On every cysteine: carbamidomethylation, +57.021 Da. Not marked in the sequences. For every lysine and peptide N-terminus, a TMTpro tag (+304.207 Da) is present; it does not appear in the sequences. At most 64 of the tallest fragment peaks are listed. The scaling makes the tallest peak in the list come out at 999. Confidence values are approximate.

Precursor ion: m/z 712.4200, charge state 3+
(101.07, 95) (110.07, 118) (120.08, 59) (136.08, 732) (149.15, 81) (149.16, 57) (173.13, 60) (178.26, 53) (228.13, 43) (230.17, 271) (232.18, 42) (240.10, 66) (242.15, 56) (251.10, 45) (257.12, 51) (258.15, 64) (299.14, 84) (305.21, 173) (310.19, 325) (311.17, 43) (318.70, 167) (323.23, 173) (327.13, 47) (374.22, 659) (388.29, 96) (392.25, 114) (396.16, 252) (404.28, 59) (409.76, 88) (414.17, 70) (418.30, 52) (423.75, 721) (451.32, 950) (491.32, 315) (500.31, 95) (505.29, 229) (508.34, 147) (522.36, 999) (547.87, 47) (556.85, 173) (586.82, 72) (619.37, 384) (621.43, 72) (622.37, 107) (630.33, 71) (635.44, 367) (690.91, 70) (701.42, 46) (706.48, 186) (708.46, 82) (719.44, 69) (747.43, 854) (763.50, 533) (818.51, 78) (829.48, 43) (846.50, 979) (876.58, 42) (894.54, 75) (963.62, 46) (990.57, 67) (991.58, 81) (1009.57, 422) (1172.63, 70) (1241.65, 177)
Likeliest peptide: SVQQVYYSIGALAK
Confidence: 0.99
Modifications: only the fixed ones
Calculated mass: 2134.2283 Da
Precursor mass error: +4.6 ppm
Explained intensity: 64%
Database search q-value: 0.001
Species: Mus musculus
Termini: one end was not made by the enzyme
Residues whose order the peaks leave open: none
Peaks accounted for:
y1: 451.32
y2: 522.36
y3: 635.44
y4: 706.48
y5: 763.50
y6: 876.58
y7: 963.62
b1: 392.25
b2: 491.32
b3: 619.37
b4: 747.43
b5: 846.50
b6: 1009.57
b7: 1172.63
b5-NH3: 829.48
b8-H2O: 1241.65
a4: 719.44
a5: 818.51
int. VQ: 228.13
int. IGA: 242.15
int. YS: 251.10
int. QQ: 257.12
int. SIG: 258.15
int. YY-CO: 299.14
int. YY: 327.13
int. YYS-H2O: 396.16
int. YYS: 414.17
Imm-Q: 101.07
Imm-Y: 136.08
whole tag: 305.21

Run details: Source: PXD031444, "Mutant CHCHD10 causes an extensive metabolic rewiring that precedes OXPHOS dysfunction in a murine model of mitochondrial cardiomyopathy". The sample was obtained from Mus musculus. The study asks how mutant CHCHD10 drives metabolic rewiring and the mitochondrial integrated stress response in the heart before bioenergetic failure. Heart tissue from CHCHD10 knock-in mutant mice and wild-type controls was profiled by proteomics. Sample conditions: material: heart. Proteins were proteolysed with trypsin. The mass spectrometer used was Orbitrap Fusion Lumos, with HCD as the fragmentation method.